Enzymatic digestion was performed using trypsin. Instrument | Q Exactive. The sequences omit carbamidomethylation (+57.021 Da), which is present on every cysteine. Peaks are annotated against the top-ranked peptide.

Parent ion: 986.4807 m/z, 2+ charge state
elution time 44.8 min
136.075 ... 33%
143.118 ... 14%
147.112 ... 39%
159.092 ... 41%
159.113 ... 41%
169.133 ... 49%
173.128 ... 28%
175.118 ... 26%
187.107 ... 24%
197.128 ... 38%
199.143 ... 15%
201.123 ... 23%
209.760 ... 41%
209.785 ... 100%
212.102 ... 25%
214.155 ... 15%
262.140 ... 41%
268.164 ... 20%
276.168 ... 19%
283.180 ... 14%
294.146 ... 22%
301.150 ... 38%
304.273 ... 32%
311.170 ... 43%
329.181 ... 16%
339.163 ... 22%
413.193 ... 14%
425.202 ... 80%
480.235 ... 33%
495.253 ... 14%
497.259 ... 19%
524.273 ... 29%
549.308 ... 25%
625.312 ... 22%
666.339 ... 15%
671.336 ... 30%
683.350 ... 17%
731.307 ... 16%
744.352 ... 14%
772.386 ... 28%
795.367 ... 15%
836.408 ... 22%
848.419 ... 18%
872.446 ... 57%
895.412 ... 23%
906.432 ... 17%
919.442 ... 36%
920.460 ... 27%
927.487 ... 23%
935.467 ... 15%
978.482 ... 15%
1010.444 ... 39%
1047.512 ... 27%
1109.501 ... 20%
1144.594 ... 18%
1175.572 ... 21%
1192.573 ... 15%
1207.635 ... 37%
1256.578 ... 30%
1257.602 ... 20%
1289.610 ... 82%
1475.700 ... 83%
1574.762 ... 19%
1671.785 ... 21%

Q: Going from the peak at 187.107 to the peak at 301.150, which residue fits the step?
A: Difference 114.043, in line with asparagine (N) (residue mass 114.043).

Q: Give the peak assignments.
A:
  147.112 y1 +K
  262.140 y2 +D
  425.202 y3 +Y
  524.273 y4 +V
  671.336 y5 +F
  772.386 y6 +T
  919.442 y7 +F
  1047.512 y8 +Q
  1175.572 y9 +Q
  1289.610 y10 +N
  1475.700 y11 +W
  1574.762 y12 +V
  836.408 y13(2+) +P
  187.107 b2 +SV
  301.150 b3 +N
  683.350 b6 +PVW
  159.113 a2
  169.133 int PV-CO
  197.128 int PV
  212.102 int NP
  311.170 int VNP
  625.312 int PVWNQ
  136.075 immonium Y
  159.092 immonium W

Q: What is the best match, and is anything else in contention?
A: SVNPVWNQQFTFVYDK, very high

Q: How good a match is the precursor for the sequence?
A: Error in ppm: -2.9 (calculated m/z 986.4836).

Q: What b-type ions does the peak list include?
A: b2, b3 and b6.